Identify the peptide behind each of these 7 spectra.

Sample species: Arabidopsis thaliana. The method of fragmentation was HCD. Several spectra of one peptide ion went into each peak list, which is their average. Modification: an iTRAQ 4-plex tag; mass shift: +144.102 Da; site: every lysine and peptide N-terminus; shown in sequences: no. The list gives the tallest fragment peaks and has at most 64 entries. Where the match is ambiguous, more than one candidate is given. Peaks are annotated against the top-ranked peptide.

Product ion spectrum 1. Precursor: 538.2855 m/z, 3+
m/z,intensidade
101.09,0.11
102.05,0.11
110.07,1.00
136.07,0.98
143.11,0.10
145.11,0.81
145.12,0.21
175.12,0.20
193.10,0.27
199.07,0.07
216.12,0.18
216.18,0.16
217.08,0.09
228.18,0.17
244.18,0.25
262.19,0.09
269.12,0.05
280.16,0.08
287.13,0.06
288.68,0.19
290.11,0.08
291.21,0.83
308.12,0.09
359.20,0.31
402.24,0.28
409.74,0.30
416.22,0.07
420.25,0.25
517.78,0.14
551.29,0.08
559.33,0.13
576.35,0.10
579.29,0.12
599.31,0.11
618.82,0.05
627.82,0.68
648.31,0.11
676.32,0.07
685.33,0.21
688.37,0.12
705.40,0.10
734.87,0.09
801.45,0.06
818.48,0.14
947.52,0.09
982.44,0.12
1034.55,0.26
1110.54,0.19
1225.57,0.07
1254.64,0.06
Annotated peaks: 291.21 y(1); 420.25 y(2); 576.35 y(3); 288.68 y(3)^2; 705.40 y(4); 818.48 y(5); 409.74 y(5)^2; 947.52 y(6); 1034.55 y(7); 517.78 y(7)^2; 599.31 y(8)^2; 1254.64 y(9); 627.82 y(9)^2; 685.33 y(10)^2; 244.18 b(1); 359.20 b(2); 416.22 b(3); 579.29 b(4); 402.24 y(2)-H2O; 559.33 y(3)-NH3; 688.37 y(4)-NH3; 801.45 y(5)-NH3; 618.82 y(9)-H2O^2; 676.32 y(10)-H2O^2; 648.31 b(5)-H2O; 216.18 a(1); 551.29 a(4); 199.07 int SE-H2O; 217.08 int SE; 290.11 int GYS-H2O; 308.12 int GYS; 102.05 immonium E; 136.07 immonium Y; 145.11 cleaved tag
Candidates:
* VN[Deamidated]GYSEIEREK [confident]
Formula: C64[13C]6H113N17[15N]2O24; Theoretical neutral mass: 1611.8348 Da; Explained intensity: 72%; Backbone bonds with an ion: 10 of 10; Stretches of unproven order: none

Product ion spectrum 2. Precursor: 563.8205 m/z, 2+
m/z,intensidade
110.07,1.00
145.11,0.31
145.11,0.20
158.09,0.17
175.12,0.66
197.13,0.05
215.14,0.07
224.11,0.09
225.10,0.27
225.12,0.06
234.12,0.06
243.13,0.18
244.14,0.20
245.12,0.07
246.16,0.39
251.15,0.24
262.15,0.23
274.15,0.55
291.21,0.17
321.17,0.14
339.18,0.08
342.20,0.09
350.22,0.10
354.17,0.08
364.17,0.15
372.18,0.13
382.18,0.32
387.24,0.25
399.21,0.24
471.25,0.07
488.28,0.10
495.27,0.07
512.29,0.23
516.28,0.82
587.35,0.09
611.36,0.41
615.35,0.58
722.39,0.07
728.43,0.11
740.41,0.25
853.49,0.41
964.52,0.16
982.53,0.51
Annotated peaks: 175.12 y(1); 262.15 y(2); 399.21 y(3); 512.29 y(4); 611.36 y(5); 740.41 y(6); 853.49 y(7); 274.15 b(1); 387.24 b(2); 516.28 b(3); 615.35 b(4); 728.43 b(5); 158.09 y(1)-NH3; 244.14 y(2)-H2O; 245.12 y(2)-NH3; 382.18 y(3)-NH3; 495.27 y(4)-NH3; 722.39 y(6)-H2O; 246.16 a(1); 488.28 a(3); 587.35 a(4); 215.14 int LE-CO; 225.10 int HS; 225.12 int LE-H2O; 243.13 int LE; 251.15 int IH; 342.20 int LEV; 350.22 int VIH; 110.07 immonium H; 145.11 cleaved tag
Candidates:
* ELEVIHSR [confident]
Formula: C46[13C]3H83N14[15N]O15; Theoretical neutral mass: 1125.6264 Da; Explained intensity: 82%; Backbone bonds with an ion: 7 of 7; Stretches of unproven order: none

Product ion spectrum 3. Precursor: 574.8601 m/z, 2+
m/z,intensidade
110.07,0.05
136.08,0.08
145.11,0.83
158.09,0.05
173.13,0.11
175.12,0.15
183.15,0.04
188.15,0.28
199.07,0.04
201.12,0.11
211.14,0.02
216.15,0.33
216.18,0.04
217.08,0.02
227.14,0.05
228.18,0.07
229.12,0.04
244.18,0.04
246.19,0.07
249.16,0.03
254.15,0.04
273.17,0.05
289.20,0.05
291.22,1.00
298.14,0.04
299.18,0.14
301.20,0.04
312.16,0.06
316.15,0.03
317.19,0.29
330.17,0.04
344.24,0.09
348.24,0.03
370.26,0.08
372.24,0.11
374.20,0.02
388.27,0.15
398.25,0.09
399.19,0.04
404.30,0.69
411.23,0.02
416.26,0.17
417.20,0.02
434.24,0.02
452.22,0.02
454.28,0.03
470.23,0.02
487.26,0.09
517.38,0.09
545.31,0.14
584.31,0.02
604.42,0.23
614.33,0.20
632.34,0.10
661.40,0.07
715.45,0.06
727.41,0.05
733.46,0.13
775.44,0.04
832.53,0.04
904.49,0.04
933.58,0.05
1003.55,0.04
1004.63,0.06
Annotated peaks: 291.22 y(1); 404.30 y(2); 517.38 y(3); 604.42 y(4); 733.46 y(5); 832.53 y(6); 933.58 y(7); 216.15 b(1); 317.19 b(2); 416.26 b(3); 545.31 b(4); 632.34 b(5); 715.45 y(5)-H2O; 299.18 b(2)-H2O; 398.25 b(3)-H2O; 614.33 b(5)-H2O; 727.41 b(6)-H2O; 188.15 a(1); 289.20 a(2); 388.27 a(3); 173.13 int TV-CO; 199.07 int ES-H2O; 201.12 int TV; 217.08 int ES; 229.12 int VE; 298.14 int VES-H2O; 312.16 int TVE-H2O; 316.15 int VES; 330.17 int TVE; 417.20 int TVES; 145.11 cleaved tag
Candidates:
* ATVESILK [confident]
Formula: C46[13C]6H93N11[15N]2O15; Theoretical neutral mass: 1147.7056 Da; Explained intensity: 77%; Backbone bonds with an ion: 7 of 7; Stretches of unproven order: none

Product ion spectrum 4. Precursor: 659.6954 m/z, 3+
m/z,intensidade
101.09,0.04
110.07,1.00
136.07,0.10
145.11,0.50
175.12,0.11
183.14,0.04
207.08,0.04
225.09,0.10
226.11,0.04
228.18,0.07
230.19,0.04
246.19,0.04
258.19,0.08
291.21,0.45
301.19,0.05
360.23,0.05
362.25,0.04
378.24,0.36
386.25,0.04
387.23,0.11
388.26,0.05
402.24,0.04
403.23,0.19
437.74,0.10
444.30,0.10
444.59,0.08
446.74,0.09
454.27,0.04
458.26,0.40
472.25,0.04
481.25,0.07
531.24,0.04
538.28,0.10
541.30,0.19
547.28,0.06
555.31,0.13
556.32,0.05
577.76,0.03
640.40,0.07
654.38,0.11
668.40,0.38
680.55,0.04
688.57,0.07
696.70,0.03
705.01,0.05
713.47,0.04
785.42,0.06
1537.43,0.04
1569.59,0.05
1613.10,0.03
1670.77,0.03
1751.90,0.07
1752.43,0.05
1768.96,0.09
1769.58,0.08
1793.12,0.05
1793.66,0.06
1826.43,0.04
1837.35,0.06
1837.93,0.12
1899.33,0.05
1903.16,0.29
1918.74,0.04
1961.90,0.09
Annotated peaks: 291.21 y(1); 378.24 y(2); 541.30 y(3); 654.38 y(4); 785.42 y(5); 258.19 b(1); 387.23 b(2); 458.26 b(3); 555.31 b(4); 668.40 b(5); 403.23 b(6)^2; 446.74 b(7)^2; 547.28 b(9)^2; 360.23 y(2)-H2O; 437.74 b(7)-H2O^2; 481.25 b(8)-H2O^2; 538.28 b(9)-H2O^2; 230.19 a(1); 640.40 a(5); 207.08 int HS-H2O; 225.09 int HS; 110.07 immonium H; 136.07 immonium Y; 145.11 cleaved tag; 556.32 b(4) iso1
Candidates:
* IEAPIHSSNVMLYSK [confident]
Formula: C83[13C]6H145N21[15N]2O25S; Theoretical neutral mass: 1976.0645 Da; Explained intensity: 67%; Backbone bonds with an ion: 13 of 14; Stretches of unproven order: S8-N9

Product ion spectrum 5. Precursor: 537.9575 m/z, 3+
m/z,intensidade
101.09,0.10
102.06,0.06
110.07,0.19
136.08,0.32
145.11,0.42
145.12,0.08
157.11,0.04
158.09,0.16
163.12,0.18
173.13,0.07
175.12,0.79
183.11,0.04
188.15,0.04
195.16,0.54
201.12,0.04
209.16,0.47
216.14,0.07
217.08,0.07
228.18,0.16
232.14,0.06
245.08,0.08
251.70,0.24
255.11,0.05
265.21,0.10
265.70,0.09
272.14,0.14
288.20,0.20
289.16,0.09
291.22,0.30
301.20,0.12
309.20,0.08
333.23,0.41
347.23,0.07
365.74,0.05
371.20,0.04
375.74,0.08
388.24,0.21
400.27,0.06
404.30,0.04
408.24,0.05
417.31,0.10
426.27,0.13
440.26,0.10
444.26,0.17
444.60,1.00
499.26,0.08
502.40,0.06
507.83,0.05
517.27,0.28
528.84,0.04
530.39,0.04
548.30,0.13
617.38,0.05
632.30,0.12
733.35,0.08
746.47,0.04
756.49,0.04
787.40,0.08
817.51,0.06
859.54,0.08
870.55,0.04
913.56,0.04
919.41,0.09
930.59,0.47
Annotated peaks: 175.12 y(1); 289.16 y(2); 517.27 y(4); 632.30 y(5); 733.35 y(6); 919.41 y(8); 417.31 b(1); 209.16 b(1)^2; 530.39 b(2); 265.70 b(2)^2; 347.23 b(3)^2; 375.74 b(4)^2; 440.26 b(5)^2; 548.30 b(7)^2; 157.11 y(1)-H2O; 158.09 y(1)-NH3; 272.14 y(2)-NH3; 371.20 y(3)-NH3; 499.26 y(4)-H2O; 502.40 a(2); 102.06 immonium E; 136.08 immonium Y; 145.11 cleaved tag
Candidates:
* KIYGETDEVNR [confident]
Formula: C64[13C]6H114N18[15N]2O23; Theoretical neutral mass: 1610.8508 Da; Explained intensity: 40%; Backbone bonds with an ion: 9 of 10; Stretches of unproven order: E8-V9

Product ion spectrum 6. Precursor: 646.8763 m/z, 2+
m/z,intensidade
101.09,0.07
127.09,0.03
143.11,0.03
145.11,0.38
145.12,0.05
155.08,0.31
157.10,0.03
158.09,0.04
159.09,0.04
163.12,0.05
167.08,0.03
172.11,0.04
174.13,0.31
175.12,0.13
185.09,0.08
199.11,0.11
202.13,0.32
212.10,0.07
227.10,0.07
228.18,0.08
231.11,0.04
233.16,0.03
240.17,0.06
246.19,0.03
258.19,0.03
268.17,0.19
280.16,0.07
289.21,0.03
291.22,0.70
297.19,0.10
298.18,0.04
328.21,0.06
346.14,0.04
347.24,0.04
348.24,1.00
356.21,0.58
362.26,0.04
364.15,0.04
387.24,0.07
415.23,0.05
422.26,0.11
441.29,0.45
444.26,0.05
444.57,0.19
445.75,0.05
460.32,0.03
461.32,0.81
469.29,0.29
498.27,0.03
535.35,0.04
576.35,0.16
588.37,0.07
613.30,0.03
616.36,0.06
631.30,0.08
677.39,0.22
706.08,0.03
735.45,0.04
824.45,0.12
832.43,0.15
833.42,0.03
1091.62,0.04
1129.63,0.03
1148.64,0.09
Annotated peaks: 291.22 y(1); 348.24 y(2); 461.32 y(3); 576.35 y(4); 677.39 y(5); 824.45 y(6); 1091.62 y(9); 202.13 b(1); 356.21 b(3); 469.29 b(4); 616.36 b(5); 832.43 b(7); 174.13 a(1); 328.21 a(3); 441.29 a(4); 588.37 a(5); 127.09 int PG-CO; 155.08 int PG; 268.17 int PGL; 346.14 int FTD-H2O; 364.15 int FTD; 631.30 int PGLFTD; 145.11 cleaved tag; 833.42 b(7) iso1
Candidates:
* GPGLFTDIGK [confident]
Formula: C54[13C]6H97N13[15N]2O16; Theoretical neutral mass: 1291.7380 Da; Explained intensity: 74%; Backbone bonds with an ion: 8 of 9; Stretches of unproven order: P2-G3

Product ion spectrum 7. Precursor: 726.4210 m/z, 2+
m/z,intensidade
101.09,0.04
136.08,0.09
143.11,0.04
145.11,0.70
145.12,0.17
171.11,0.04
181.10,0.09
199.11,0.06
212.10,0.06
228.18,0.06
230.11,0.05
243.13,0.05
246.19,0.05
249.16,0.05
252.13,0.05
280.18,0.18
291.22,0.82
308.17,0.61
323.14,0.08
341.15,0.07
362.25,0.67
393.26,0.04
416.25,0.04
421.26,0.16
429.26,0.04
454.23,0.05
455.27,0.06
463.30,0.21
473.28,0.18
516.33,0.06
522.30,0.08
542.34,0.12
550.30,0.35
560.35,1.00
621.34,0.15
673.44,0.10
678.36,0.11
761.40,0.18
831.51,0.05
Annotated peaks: 291.22 y(1); 362.25 y(2); 463.30 y(3); 560.35 y(4); 673.44 y(5); 831.51 y(7); 308.17 b(1); 421.26 b(2); 550.30 b(3); 621.34 b(4); 678.36 b(5); 542.34 y(4)-H2O; 761.40 b(6)-H2O; 280.18 a(1); 393.26 a(2); 522.30 a(3); 171.11 int PT-CO; 181.10 int PT-H2O; 199.11 int PT; 212.10 int AGT-H2O; 230.11 int AGT; 243.13 int LE; 136.08 immonium Y; 145.11 cleaved tag
Candidates:
* YLEAGTLPTAK [confident]
Formula: C61[13C]6H110N14[15N]2O19; Theoretical neutral mass: 1450.8275 Da; Explained intensity: 85%; Backbone bonds with an ion: 10 of 10; Stretches of unproven order: none